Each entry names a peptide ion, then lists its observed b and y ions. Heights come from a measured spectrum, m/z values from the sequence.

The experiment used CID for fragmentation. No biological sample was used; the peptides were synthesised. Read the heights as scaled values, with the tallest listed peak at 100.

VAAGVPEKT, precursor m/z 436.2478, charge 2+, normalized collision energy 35
171.113=24 "b2"
242.150=8 "b3"
248.160=5 "y2"
299.171=14 "b4"
351.195=6 "y7++"
377.203=6 "y3"
386.714=3 "y8++"
398.240=68 "b5"
474.256=100 "y4"
573.324=6 "y5"
624.335=5 "b7"
630.346=20 "y6"
701.383=71 "y7"
752.430=12 "b8"
772.420=8 "y8"

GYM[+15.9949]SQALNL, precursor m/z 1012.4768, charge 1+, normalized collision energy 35
368.127=3 "b3"
455.159=2 "b4"
583.218=14 "b5"
645.357=9 "y6"
654.255=30 "b6"
767.339=100 "b7"
792.392=10 "y7"
881.382=69 "b8"
955.455=2 "y8"

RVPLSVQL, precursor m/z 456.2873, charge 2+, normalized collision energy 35
132.102=4 "y1"
233.660=2 "b4++"
256.177=10 "b2"
260.160=20 "y2"
277.176=2 "b5++"
326.711=27 "b6++"
359.229=4 "y3"
390.740=100 "b7++"
446.261=13 "y4"
466.314=6 "b4"
553.346=13 "b5"
652.414=47 "b6"
656.398=12 "y6"
780.473=28 "b7"

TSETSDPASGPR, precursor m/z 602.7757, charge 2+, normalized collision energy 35
189.087=3 "b2"
272.172=4 "y2"
292.661=2 "y6++"
318.130=5 "b3"
329.193=11 "y3"
416.225=9 "y4"
419.177=11 "b4"
444.215=2 "y9++"
487.262=7 "y5"
506.209=7 "b5"
508.736=15 "y10++"
552.252=8 "y11++"
584.315=100 "y6"
621.236=23 "b6"
699.342=27 "y7"
718.289=4 "b7"
786.374=34 "y8"
789.326=9 "b8"
876.358=8 "b9"
887.422=34 "y9"
933.380=2 "b10"
1016.464=10 "y10"
1030.432=2 "b11"

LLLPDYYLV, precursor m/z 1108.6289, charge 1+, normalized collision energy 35
552.339=2 "b5"
557.297=1 "y4"
715.403=19 "b6"
769.377=79 "y6"
878.466=100 "b7"
882.461=38 "y7"
991.550=67 "b8"

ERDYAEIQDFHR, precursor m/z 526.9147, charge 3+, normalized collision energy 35
175.119=9 "y1"
201.093=3 "b3++"
230.127=9 "y3++"
286.151=3 "b2"
287.640=4 "y4++"
312.178=12 "y2"
318.143=2 "b5++"
351.670=14 "y5++"
382.664=9 "b6++"
401.178=3 "b3"
408.212=33 "y6++"
439.206=7 "b7++"
459.246=27 "y3"
472.733=9 "y7++"
503.235=3 "b8++"
508.251=23 "y8++"
560.749=7 "b9++"
564.241=7 "b4"
574.273=79 "y4"
589.783=4 "y9++"
634.283=3 "b10++"
635.278=28 "b5"
647.297=5 "y10++"
702.332=88 "y5"
725.347=3 "y11++"
764.321=100 "b6"
815.416=12 "y6"
877.405=32 "b7"
944.458=2 "y7"
1005.464=1 "b8"
1120.491=6 "b9"
1267.559=2 "b10"

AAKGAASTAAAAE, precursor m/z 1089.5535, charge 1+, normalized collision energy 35
328.198=2 "b4"
399.235=3 "b5"
470.272=11 "b6"
557.304=7 "b7"
658.352=19 "b8"
729.389=32 "b9"
800.426=54 "b10"
819.384=2 "y10"
871.463=84 "b11"
942.500=100 "b12"
947.479=17 "y11"

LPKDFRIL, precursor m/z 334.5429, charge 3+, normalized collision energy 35
132.102=3 "y1"
227.637=2 "b4++"
379.221=6 "b6++"
396.242=9 "y6++"
401.287=2 "y3"
435.763=20 "b7++"
444.769=100 "y7++"
548.355=3 "y4"
663.382=5 "y5"

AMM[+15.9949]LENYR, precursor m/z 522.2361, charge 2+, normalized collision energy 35
175.119=12 "y1"
203.085=8 "b2"
338.182=10 "y2"
350.120=30 "b3"
421.197=100 "y6++"
452.225=23 "y3"
463.204=17 "b4"
486.717=17 "y7++"
581.268=42 "y4"
592.247=13 "b5"
694.352=69 "y5"
706.290=7 "b6"
841.387=59 "y6"
869.353=7 "b7"

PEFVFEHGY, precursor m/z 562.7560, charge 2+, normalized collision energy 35
182.081=3 "y1"
227.103=43 "b2"
239.103=4 "y2"
374.171=31 "b3"
376.162=19 "y3"
443.708=32 "b7++"
449.708=1 "y7++"
472.219=23 "b8++"
473.239=38 "b4"
505.204=12 "y4"
620.308=6 "b5"
652.273=45 "y5"
749.350=11 "b6"
751.341=32 "y6"
886.409=8 "b7"
898.409=100 "y7"
943.431=2 "b8"
1027.452=13 "y8"

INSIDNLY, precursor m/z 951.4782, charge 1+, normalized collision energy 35
315.166=2 "b3"
428.250=4 "b4"
524.235=7 "y4"
543.277=16 "b5"
637.319=4 "y5"
657.320=15 "b6"
724.351=13 "y6"
770.404=100 "b7"
838.394=2 "y7"

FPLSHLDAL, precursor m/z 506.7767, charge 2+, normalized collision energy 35
203.139=16 "y2"
245.128=14 "b2"
318.166=6 "y3"
358.213=7 "b3"
384.716=10 "y7++"
405.711=37 "b7++"
431.250=5 "y4"
433.243=100 "y8++"
441.229=79 "b8++"
445.245=2 "b4"
568.309=5 "y5"
582.303=10 "b5"
655.341=15 "y6"
695.388=22 "b6"
768.425=47 "y7"
810.414=37 "b7"
865.478=18 "y8"
881.452=35 "b8"

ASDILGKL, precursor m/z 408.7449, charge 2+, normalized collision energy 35
132.102=27 "y1"
159.076=15 "b2"
260.197=9 "y2"
272.197=1 "y5++"
274.103=20 "b3"
317.218=100 "y3"
329.710=7 "y6++"
343.198=22 "b7++"
373.226=4 "y7++"
387.187=56 "b4"
430.302=98 "y4"
500.271=82 "b5"
543.386=25 "y5"
557.293=12 "b6"
658.413=62 "y6"
685.388=74 "b7"
745.445=8 "y7"